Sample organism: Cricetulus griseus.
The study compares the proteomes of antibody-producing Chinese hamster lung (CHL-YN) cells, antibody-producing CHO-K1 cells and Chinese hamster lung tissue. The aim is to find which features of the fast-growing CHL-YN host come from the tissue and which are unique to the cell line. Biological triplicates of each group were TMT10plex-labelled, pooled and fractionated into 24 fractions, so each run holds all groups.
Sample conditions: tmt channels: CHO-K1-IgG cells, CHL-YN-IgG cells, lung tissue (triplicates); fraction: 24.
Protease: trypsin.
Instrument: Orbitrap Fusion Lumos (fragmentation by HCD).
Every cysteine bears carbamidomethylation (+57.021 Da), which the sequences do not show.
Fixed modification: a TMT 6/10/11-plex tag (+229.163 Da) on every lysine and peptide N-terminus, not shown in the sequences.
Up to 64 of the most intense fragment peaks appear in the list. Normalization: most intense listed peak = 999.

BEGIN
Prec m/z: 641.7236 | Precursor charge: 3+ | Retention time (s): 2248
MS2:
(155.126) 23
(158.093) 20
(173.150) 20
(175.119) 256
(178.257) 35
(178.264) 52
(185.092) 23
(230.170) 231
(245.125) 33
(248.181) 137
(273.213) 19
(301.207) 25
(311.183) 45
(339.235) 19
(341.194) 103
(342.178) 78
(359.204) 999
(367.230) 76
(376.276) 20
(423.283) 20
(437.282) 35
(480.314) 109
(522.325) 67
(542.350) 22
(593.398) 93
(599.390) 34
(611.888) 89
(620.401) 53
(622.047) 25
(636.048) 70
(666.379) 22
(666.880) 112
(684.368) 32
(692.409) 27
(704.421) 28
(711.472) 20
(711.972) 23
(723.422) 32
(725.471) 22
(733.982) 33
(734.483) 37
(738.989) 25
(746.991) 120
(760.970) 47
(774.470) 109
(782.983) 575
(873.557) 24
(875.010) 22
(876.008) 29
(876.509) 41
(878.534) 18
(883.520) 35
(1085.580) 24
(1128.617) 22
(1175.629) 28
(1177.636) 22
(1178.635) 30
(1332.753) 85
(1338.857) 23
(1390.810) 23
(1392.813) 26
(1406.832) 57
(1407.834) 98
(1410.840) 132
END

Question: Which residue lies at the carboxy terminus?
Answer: R, arginine.

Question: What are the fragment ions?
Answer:
175.119,y1
359.204,y3
684.368,y6
301.207,b1
873.557,b4
437.282,b4²⁺
542.350,b6²⁺
620.401,b7²⁺
725.471,b9²⁺
782.983,b10²⁺
158.093,y1-NH3
245.125,y2-NH3
341.194,y3-H2O
342.178,y3-NH3
611.888,b7-NH3²⁺
774.470,b10-NH3²⁺
273.213,a1
636.048,precursor-NH3³⁺
185.092,internal-PS
692.409,internal-PLRPLD
230.170,whole tag

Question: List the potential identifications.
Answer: ANKTPLRPLDPSR
Match confidence: firm

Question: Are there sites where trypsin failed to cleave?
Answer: missed=1; after K3.

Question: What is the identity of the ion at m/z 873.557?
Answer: The annotation at m/z 873.557 is b4, which stands for the first 4 residues (ANKT), charge 1+.

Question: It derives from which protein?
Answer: Eukaryotic translation initiation factor 4 gamma 1 isoform 1 (H671_4g11665, A0A061I4T0), residues 656 to 668 (not unique: other genes encoding it, 1).

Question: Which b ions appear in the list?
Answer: b1, b4, b6, b7, b9 and b10.